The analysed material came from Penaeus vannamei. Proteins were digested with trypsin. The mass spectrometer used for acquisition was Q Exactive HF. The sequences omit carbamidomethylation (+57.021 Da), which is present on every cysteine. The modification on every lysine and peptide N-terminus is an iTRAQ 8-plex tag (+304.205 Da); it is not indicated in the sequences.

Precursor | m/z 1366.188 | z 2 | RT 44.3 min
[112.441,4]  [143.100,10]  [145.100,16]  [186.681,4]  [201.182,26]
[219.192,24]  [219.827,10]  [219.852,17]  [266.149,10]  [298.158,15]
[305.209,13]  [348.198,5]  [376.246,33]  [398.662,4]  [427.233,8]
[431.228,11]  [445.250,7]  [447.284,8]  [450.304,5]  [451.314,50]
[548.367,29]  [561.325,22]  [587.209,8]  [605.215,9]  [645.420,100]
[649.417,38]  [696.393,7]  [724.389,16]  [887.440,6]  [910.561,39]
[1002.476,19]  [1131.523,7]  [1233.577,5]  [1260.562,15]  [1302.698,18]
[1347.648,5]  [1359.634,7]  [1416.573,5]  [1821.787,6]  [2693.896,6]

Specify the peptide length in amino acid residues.
Residue count: 19.

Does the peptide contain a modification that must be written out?
No, there is none to report.

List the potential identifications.
AANYYDEEVGEFEPPAPPK
Estimated probability: 99%

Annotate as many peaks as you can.
645.420 [y3] | 451.314 [y1] | 910.561 [y6] | 376.246 [b1] | 548.367 [y2] | 561.325 [b3] | 1002.476 [b6] | 724.389 [b4] | 1260.562 [b8] | 305.209 [intact tag] | 266.149 [internal PPA] | 447.284 [b2] | 1131.523 [b7] | 696.393 [a4] | 1359.634 [b9] | 1821.787 [b13] | 887.440 [b5]

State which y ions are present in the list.
y1, y2, y3 and y6.

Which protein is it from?
NADH dehydrogenase [ubiquinone] 1 alpha subcomplex subunit 9, mitochondrial (C7M84_011273, A0A3R7NYM0), residues 375 to 393.

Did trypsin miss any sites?
The peptide contains none.

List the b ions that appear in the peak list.
b1, b2, b3, b4, b5, b6, b7, b8, b9 and b13.